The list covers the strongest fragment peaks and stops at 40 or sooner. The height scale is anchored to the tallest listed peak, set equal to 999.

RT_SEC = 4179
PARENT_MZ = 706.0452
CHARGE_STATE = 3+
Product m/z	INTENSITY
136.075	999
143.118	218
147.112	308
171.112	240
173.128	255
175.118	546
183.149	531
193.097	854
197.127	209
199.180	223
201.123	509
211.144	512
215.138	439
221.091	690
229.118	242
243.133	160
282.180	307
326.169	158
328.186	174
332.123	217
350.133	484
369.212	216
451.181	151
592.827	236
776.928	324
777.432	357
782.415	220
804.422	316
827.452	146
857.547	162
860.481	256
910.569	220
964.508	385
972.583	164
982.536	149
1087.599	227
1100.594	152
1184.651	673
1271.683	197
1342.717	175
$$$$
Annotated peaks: 147.112 -> y1, 857.547 -> y8, 1087.599 -> y10, 1184.651 -> y11, 592.827 -> y11 2+, 1271.683 -> y12, 1342.717 -> y13, 776.928 -> y15 2+, 827.452 -> y16 2+, 221.091 -> b2, 350.133 -> b3, 201.123 -> y2-NH3, 332.123 -> b3-H2O, 193.097 -> a2, 183.149 -> PL-CO internal, 197.127 -> IT-H2O internal, 211.144 -> PL internal, 215.138 -> IT internal, 229.118 -> DI internal, 243.133 -> EI internal, 282.180 -> PLA internal, 369.212 -> PLAS internal, 136.075 -> Imm-Y, 777.432 -> y15 2+ 13C
Proposed sequence: GYEITPLASPN[+0.9840]DIKVGELAK
Estimated confidence: near certain
Next best: n/a
Modifications: deamidation on N11
Formula: C95H154N22O32
Theoretical neutral mass: 2115.1100 Da
Mass error: +1.8 ppm
Share of listed intensity explained: 71%
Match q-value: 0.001
Neutral mass: 2115.114 Da
Order not fixed by the main ion series: G1-Y2, P6-L7, N11-D12, I13-A19

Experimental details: Peptides were generated by digestion with trypsin. The mass spectrometer was Q Exactive.